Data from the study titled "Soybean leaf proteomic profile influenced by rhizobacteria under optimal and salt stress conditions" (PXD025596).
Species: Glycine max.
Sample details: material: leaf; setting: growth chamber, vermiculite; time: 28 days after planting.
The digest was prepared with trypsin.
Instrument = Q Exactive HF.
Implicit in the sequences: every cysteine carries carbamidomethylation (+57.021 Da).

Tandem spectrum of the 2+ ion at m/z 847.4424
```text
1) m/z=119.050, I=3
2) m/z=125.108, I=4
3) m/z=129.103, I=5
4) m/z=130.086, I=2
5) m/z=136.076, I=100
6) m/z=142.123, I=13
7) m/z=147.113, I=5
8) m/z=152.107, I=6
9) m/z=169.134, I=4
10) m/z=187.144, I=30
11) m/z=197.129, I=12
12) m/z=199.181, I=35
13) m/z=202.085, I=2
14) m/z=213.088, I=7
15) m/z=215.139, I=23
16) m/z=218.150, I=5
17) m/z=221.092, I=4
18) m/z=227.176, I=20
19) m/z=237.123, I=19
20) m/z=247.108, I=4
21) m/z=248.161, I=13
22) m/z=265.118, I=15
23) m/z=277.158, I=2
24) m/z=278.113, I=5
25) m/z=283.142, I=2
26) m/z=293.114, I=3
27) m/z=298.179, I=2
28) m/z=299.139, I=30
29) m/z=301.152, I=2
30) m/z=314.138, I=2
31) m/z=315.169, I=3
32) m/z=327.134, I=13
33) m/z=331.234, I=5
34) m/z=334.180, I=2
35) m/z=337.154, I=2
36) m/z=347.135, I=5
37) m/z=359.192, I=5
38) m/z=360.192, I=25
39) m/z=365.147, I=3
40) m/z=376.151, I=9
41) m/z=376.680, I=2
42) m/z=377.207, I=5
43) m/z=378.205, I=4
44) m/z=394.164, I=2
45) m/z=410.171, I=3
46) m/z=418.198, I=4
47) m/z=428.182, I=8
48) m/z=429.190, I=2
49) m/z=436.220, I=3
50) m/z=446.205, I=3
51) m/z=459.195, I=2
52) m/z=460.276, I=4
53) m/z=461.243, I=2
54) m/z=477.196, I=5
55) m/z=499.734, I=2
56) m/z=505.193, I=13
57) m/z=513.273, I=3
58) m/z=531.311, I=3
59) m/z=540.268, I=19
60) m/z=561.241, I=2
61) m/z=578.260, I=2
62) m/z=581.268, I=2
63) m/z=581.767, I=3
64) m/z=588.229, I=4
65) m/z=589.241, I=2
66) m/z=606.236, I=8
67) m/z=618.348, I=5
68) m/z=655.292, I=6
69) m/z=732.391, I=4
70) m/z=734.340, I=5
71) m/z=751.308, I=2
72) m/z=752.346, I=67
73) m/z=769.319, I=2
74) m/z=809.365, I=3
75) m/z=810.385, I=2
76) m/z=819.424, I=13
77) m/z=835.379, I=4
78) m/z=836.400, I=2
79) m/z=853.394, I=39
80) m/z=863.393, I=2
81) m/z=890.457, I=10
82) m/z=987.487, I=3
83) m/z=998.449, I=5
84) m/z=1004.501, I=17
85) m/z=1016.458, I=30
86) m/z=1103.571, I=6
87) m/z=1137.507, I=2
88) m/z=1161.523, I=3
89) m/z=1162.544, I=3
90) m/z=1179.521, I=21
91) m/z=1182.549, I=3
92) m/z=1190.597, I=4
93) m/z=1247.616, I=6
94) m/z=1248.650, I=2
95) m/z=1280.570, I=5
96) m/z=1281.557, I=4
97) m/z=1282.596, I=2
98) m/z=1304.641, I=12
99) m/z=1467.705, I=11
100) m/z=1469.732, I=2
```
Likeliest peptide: IIYGGSVNASNSAELAK [99%]
Mods: none
Chemical formula: C73H120N20O26
Calculated mass: 1692.8683 Da
Intensity explained: 33%
Backbone bonds with an ion: 15 of 16
Precursor neutral mass: 1692.870 Da
Residues the ladder does not order: none
Annotated peaks: 147.113 (y1), 218.150 (y2), 331.234 (y3), 460.276 (y4), 531.311 (y5), 618.348 (y6), 732.391 (y7), 819.424 (y8), 890.457 (y9), 1004.501 (y10), 1103.571 (y11), 1190.597 (y12), 1247.616 (y13), 1304.641 (y14), 1467.705 (y15), 227.176 (b2), 129.103 (y1-H2O), 130.086 (y1-NH3), 987.487 (y10-NH3), 199.181 (a2), 278.113 (int. YGG), 283.142 (int. SVN-H2O), 301.152 (int. SVN), 365.147 (int. YGGS), 136.076 (imm. Y)